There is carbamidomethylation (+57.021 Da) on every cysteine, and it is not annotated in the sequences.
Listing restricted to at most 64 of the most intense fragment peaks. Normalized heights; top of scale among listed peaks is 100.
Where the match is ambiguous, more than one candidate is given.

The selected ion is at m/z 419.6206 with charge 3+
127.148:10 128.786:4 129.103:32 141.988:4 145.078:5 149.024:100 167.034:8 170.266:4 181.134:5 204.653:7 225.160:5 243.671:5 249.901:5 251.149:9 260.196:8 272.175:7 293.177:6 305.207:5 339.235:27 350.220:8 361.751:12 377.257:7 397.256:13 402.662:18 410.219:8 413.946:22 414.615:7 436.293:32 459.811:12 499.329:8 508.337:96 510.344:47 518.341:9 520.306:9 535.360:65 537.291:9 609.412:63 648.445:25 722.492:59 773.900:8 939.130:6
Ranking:
* KLPPVLVLHLK - 0.99
Molecular formula: C62H109N15O12
Mass error: +1.6 ppm
Share of listed intensity explained: 70%
Cleavages seen: 8 of 10
Protein: Ubiquitin carboxyl-terminal hydrolase 10 (USP10, Q14694)
Protein positions: 677-687
Organism: Homo sapiens
Measured neutral mass: 1255.840 Da
Stretches of unproven order: K1-L2, L10-K11
Fragment annotation:
m/z 129.103: y1-H2O
m/z 225.160: b2-NH3
m/z 251.149: LH internal
m/z 260.196: y2
m/z 305.207: y5++
m/z 339.235: b3
m/z 350.220: VLH internal
m/z 361.751: y6++
m/z 397.256: y3
m/z 413.946: prec-NH3+++
m/z 436.293: b4
m/z 459.811: y8++
m/z 499.329: b9++
m/z 508.337: y9++
m/z 510.344: y4
m/z 518.341: b5-NH3
m/z 535.360: b5
m/z 609.412: y5
m/z 648.445: b6
m/z 722.492: y6

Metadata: Taxonomy: Homo sapiens. Fragmentation was done with HCD.